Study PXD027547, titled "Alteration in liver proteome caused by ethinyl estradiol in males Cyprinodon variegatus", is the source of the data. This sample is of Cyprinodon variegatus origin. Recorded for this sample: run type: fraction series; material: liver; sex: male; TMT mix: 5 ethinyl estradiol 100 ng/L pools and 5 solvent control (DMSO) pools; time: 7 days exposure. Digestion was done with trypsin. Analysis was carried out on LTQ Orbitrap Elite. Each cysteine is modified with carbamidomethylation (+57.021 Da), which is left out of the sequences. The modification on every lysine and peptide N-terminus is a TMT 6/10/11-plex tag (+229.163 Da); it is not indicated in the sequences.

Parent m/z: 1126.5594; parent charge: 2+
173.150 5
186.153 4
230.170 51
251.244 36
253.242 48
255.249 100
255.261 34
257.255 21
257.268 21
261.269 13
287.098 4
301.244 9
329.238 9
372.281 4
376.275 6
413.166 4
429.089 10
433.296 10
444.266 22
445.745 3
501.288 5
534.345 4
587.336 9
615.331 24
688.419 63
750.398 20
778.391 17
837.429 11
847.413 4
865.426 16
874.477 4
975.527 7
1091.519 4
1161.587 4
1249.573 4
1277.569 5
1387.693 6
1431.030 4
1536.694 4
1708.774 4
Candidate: VN[+0.9840]GNYSPEGETGEPGTGK
Chance of being right: 0.99
Theoretical neutral mass: 2251.1010 Da
Mass error: +1.4 ppm
Backbone bonds with an ion: 13 of 17
Organism: Cyprinodon variegatus
Observed mass: 2251.104 Da
Fragment ions:
230.170	tag ion
287.098	internal-N[+0.9840]GN
301.244	a1
329.238	b1
376.275	y1
413.166	internal-PEGE
433.296	y2
444.266	b2
501.288	b3
534.345	y3
587.336	a4
615.331	b4
688.419	y5
750.398	a5
778.391	b5
837.429	a6
847.413	b6-H2O
865.426	b6
874.477	y7
975.527	y8
1091.519	b8
1161.587	y10
1277.569	b10
1387.693	y12